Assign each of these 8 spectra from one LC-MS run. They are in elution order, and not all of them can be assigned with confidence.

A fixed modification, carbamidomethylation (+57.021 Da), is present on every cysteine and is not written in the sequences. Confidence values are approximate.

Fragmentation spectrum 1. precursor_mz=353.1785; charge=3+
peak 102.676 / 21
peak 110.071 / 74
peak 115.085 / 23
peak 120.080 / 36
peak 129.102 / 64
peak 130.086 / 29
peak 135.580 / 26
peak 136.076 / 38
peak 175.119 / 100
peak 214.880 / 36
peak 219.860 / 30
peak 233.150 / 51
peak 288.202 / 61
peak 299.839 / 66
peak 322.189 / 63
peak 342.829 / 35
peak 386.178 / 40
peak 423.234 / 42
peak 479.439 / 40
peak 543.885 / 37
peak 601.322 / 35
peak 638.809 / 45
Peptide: unidentified

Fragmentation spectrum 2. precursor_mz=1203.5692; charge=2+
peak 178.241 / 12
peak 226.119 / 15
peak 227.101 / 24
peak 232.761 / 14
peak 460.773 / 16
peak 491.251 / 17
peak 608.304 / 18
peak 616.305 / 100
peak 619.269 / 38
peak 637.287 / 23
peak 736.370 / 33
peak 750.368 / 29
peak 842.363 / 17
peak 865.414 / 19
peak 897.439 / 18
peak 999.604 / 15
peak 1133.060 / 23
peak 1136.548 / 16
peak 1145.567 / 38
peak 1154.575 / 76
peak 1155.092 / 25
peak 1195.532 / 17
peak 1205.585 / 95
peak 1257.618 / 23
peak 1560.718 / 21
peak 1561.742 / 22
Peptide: ETDKYIKEFGSLPTT[Phospho]PSEQR
Estimated probability: 0.75
Lower-ranked matches: ETDKYIKEFGSLPT[Phospho]TPSEQR (0.10)
These differ only in where the modification sits.
Fragment matches, taking the likeliest candidate: 616.305: y5, 1154.575: b9, 619.269: b5-H2O, 750.368: b6, 637.287: b5, 897.439: y8-H3PO4, 1195.532: y10

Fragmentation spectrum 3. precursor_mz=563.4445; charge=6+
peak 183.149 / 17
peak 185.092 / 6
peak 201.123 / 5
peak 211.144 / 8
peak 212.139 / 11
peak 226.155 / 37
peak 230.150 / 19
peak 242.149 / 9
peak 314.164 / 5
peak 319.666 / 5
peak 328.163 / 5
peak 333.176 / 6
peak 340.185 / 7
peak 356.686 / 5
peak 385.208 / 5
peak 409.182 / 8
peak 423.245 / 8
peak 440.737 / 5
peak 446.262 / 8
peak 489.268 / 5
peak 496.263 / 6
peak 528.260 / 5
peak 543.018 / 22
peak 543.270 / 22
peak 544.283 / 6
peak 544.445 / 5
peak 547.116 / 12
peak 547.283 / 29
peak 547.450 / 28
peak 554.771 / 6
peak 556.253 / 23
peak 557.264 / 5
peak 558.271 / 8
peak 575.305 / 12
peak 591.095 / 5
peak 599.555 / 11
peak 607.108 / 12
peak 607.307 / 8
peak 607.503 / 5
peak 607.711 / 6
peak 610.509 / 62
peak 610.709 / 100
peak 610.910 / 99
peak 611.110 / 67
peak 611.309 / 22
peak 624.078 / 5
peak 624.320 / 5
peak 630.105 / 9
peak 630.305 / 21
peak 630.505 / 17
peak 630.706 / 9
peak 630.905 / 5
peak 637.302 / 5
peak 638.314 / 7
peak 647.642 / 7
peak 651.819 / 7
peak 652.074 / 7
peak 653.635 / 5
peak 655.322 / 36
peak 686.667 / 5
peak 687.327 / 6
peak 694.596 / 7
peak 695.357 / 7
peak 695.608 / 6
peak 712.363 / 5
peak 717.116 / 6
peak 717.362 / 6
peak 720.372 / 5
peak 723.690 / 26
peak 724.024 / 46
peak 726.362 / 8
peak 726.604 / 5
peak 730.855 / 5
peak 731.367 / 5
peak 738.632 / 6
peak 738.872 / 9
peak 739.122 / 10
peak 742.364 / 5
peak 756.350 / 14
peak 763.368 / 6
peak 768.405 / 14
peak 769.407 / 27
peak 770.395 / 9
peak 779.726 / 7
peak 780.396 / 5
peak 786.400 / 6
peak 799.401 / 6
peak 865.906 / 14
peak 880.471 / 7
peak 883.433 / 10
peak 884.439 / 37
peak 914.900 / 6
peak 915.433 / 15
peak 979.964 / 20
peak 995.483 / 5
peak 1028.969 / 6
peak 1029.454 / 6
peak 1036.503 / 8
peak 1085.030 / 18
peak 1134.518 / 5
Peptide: TKPSSHFVPKPIEVCMYREPS[Phospho]LHEIGEK
Estimated probability: 0.90
Mods: phosphorylation on S21; Calculated mass: 3374.6193 Da; Residues the ladder does not order: T1-K2, P3-H6, F7-K10, P11-V14, C15-L22, G26-K28
Fragment matches: 547.283: precursor-H3PO4^6+i, 547.450: precursor-H3PO4^6+2i, 979.964: y16-H3PO4^2, 230.150: b2, 1085.030: y18-H3PO4^2, 915.433: y15-H3PO4^2, 865.906: y14-H3PO4^2, 756.350: y18^3, 547.116: precursor-H3PO4^6, 575.305: y5, 212.139: b2-H2O, 1036.503: y17-H3PO4^2, 558.271: y5-NH3, 446.262: y4, 496.263: y9-H3PO4^2, 333.176: y3, 914.900: y14^2, 356.686: y6^2, 712.363: y6, 720.372: y12-H3PO4^2, 319.666: b6^2

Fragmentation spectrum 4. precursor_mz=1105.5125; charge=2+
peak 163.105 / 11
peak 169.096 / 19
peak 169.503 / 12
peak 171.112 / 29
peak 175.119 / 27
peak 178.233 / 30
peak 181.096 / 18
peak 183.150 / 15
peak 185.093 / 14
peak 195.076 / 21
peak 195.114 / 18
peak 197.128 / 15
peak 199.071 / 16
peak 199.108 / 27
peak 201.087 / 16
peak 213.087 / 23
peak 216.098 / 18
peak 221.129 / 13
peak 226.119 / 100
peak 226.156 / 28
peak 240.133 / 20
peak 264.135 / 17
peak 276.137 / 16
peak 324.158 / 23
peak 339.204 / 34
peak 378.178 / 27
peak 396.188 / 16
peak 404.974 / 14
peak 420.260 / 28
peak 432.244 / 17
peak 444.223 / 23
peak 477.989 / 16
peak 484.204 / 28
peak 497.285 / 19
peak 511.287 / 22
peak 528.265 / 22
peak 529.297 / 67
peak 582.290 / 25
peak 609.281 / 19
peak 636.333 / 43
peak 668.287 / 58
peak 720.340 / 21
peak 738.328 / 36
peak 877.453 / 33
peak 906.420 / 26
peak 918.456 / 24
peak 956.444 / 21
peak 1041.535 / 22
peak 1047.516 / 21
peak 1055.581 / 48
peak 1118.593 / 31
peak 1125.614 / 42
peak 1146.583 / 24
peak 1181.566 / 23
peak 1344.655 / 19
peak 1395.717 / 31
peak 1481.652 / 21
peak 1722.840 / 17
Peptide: no confident match

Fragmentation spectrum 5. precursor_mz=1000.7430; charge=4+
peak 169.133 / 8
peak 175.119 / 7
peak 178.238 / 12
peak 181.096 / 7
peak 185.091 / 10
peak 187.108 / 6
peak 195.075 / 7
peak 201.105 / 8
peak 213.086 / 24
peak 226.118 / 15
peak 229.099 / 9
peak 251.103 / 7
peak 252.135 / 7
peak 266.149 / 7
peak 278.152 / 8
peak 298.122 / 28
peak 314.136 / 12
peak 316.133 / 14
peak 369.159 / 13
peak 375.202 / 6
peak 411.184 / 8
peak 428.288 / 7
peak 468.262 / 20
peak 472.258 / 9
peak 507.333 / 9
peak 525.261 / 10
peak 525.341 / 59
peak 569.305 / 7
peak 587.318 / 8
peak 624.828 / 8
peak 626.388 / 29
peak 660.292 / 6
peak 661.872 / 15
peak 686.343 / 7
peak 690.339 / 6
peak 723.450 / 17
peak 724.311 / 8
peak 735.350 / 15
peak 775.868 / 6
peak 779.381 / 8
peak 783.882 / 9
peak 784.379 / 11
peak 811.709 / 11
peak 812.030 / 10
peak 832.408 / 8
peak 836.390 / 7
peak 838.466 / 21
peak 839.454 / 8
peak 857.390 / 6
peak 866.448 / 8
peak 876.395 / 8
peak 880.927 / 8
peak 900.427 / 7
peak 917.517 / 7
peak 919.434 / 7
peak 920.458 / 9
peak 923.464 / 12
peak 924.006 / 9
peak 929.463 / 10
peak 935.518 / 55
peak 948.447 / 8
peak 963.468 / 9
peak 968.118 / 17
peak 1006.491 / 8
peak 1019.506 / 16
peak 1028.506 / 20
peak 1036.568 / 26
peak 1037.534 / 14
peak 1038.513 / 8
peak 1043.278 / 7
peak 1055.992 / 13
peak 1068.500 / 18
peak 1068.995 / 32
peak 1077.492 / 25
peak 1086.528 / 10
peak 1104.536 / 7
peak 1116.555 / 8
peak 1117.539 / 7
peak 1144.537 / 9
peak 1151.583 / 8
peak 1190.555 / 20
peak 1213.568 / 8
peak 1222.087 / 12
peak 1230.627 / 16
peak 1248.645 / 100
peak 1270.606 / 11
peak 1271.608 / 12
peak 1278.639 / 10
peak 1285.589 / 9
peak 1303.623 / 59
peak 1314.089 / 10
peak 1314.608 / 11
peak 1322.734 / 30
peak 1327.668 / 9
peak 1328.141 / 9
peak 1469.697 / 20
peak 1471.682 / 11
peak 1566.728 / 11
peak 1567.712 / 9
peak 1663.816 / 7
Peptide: IPQEPRPSPEGDPS[Phospho]PPPPPTPMSALVPDTPPDTPPALK
Estimated probability: 0.85
Mods: phosphorylation on S14; Calculated mass: 3998.9377 Da; Residues the ladder does not order: I1-D12, P13-T20, P21-V26, P31-D32, P35-K38
Fragment matches: 1248.645: y12, 1303.623: b12, 525.341: y5, 935.518: y9, 1068.995: b20-NH3^2, 626.388: y6, 298.122: internal-PMS-H2O, 1036.568: y10, 1077.492: b20^2, 213.086: internal-DP, 838.466: y8, 1469.697: b14-H3PO4, 468.262: y9^2, 1028.506: b20-H3PO4^2, 1068.500: b20-H2O^2, 1230.627: y12-H2O, 226.118: internal-PQ, 735.350: b14-H3PO4^2, 316.133: internal-PMS, 314.136: internal-SPE, 784.379: b15-H3PO4^2+i, 929.463: b18-H3PO4^2, 185.091: internal-PS, 1327.668: b26-H3PO4^2, 783.882: b15-H3PO4^2, 229.099: internal-PM, 880.927: b17-H3PO4^2, 587.318: internal-PPPPPT, 624.828: y12^2, 1151.583: y11, 832.408: b16-H3PO4^2, 201.105: internal-PM-CO, 411.184: internal-PSPE, 866.448: y17-H2O^2, 266.149: internal-PPA, 1663.816: b16-H3PO4, 428.288: y4, 917.517: y9-H2O

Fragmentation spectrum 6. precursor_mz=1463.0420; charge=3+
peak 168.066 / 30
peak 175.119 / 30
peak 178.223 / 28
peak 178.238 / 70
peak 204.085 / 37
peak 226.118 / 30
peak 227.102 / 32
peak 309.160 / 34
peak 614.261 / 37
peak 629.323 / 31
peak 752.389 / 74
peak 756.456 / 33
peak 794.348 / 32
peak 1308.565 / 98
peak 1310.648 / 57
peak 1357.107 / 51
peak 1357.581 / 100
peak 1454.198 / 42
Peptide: none found

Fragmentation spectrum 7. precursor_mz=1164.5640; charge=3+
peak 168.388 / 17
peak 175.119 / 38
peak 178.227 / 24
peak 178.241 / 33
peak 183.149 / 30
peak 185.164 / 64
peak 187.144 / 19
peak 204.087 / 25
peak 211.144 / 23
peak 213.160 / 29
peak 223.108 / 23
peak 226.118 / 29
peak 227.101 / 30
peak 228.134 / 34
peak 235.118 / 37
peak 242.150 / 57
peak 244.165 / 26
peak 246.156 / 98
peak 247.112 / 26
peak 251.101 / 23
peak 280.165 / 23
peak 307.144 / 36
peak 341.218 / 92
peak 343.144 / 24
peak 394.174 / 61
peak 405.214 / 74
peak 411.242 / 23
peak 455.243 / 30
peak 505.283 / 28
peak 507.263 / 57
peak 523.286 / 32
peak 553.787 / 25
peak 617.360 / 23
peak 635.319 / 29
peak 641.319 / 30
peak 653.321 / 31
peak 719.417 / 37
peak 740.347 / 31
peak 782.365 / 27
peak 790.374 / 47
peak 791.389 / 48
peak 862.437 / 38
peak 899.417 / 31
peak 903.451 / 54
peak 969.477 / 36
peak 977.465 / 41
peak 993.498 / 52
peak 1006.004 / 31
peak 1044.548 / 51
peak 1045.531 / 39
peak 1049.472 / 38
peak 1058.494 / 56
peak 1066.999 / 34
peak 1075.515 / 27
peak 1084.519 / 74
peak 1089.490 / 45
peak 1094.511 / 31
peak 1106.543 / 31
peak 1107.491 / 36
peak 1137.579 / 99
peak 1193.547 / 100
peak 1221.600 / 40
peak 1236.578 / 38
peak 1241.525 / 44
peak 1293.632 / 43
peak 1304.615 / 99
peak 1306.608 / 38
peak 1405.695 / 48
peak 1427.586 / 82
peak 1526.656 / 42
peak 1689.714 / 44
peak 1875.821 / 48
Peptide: VLQYLQQETQATHCCLLLVSEDNLQLSCK
Estimated probability: 0.90
Mods: only the fixed ones; Calculated mass: 3490.6895 Da; Residues the ladder does not order: V1-L2, Y4-L5, Q6-L17, L18-V19, S20-E21, N23-L24, C28-K29
Fragment matches: 1193.547: y10, 341.218: b3, 405.214: internal-LQY, 185.164: a2, 394.174: y3, 507.263: y4, 1405.695: y12, 1089.490: y9-NH3, 977.465: y8, 1306.608: b22-H2O^2, 1236.578: y21-H2O^2, 862.437: y7, 307.144: y2, 213.160: b2, 635.319: y5, 617.360: b5

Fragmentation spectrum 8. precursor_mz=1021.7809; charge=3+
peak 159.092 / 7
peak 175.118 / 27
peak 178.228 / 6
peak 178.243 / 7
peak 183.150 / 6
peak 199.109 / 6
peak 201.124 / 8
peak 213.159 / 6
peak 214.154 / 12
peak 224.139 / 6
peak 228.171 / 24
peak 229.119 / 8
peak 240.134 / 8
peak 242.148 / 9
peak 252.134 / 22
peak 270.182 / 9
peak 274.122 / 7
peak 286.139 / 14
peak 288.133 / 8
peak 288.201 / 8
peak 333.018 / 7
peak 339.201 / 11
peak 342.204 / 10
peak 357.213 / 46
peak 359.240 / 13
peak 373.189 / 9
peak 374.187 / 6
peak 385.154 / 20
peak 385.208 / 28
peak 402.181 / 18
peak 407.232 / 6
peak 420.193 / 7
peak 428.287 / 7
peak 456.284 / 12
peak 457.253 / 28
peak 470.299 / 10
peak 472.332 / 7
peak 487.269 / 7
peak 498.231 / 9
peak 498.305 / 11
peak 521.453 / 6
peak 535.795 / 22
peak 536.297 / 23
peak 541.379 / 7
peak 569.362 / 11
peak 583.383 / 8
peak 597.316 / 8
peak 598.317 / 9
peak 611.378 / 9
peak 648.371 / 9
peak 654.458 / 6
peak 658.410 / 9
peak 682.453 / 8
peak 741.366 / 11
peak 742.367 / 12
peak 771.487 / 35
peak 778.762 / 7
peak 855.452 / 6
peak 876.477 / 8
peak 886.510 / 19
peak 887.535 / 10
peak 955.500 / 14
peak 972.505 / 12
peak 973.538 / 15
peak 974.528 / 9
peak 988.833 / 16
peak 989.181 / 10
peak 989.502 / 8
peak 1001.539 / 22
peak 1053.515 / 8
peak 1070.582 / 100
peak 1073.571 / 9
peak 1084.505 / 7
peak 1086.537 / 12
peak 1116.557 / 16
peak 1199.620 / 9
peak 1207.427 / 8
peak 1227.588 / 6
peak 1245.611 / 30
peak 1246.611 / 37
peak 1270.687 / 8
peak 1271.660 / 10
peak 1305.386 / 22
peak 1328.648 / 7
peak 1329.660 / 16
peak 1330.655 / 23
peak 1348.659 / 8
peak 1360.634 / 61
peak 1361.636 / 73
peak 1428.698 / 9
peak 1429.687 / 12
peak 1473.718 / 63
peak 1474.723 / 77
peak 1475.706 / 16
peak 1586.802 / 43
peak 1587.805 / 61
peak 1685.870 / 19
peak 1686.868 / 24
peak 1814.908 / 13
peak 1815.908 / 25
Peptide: unassigned
Part of the spectrum fits: VKEVLLDEDDDLWIALR (2+), giving 175.118: y1, 228.171: b2, 288.201: y2, 357.213: b3, 359.240: y3, 456.284: b4, 569.362: b5, 682.453: b6, 771.487: y6, 886.510: y7, 1001.539: y8, 1245.611: y10, 1360.634: y11, 1473.718: y12, 1586.802: y13, 1685.870: y14, 1814.908: y15

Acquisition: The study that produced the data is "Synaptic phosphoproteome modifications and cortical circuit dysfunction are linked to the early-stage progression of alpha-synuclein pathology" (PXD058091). The sample material stems from Mus musculus. Cortex homogenized in ammonium bicarbonate with inhibitors, acetone precipitated, reduced/alkylated (iodoethanol), barocycler trypsin digestion, C18 desalting, PolyMAC phosphopeptide enrichment; nanoLC C18 160-min gradient, Orbitrap Fusion Lumos DDA HCD. Sample conditions: strain: C57; material: sensorimotor cortex homogenate; treatment: alpha-synuclein preformed fibrils; time: 3 months post-injection; extract: phosphopeptide enrichment (PolyMAC). enzyme=trypsin. Data were collected with HCD fragmentation on Orbitrap Fusion Lumos.